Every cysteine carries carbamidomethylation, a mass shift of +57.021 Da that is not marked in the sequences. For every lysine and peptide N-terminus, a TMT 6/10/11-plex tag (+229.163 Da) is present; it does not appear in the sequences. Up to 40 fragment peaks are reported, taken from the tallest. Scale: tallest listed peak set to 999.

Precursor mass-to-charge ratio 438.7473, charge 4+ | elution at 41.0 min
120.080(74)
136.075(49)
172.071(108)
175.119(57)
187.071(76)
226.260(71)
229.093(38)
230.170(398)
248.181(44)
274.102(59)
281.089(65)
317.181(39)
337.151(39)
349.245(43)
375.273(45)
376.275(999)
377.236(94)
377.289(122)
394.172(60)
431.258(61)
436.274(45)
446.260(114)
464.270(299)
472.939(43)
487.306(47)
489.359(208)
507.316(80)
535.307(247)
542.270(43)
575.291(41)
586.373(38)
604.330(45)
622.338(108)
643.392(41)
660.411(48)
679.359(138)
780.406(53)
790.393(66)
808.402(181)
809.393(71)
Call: FSASGELGNGNIK
How sure: 99%
Modifications: only the fixed ones; Chemical formula: C71[13C]8H128N18[15N]2O24; Precursor mass error: -1.1 ppm; Backbone bonds with an ion: 8 of 12; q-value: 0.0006; From protein: Proliferating cell nuclear antigen (PCNA, P12004); Location: 169-181; Species: Homo sapiens; Observed mass: 1750.960 Da; Residues the ladder does not order: L7-N11
Marked peaks: 120.080: imm(F), 172.071: internal GN, 187.071: internal GE, 229.093: internal GNG, 230.170: intact tag, 274.102: internal SGE, 349.245: a1, 376.275: y1, 377.236: b1, 436.274: a2, 446.260: b2-H2O, 464.270: b2, 489.359: y2, 507.316: a3, 535.307: b3, 586.373: y3-NH3, 604.330: b4-H2O, 622.338: b4, 643.392: y4-NH3, 679.359: b5, 780.406: a6, 790.393: b6-H2O, 808.402: b6

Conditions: Species: Homo sapiens. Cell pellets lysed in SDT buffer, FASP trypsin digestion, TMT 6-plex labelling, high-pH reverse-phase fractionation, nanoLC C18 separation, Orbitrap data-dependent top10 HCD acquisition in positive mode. Sample conditions: strain: SaOS-2; material: osteosarcoma cells; tmt mix: MST4 overexpression and empty vector control, three replicates each. The protease here was trypsin. Fragmentation was carried out by HCD, with Orbitrap Fusion as the instrument.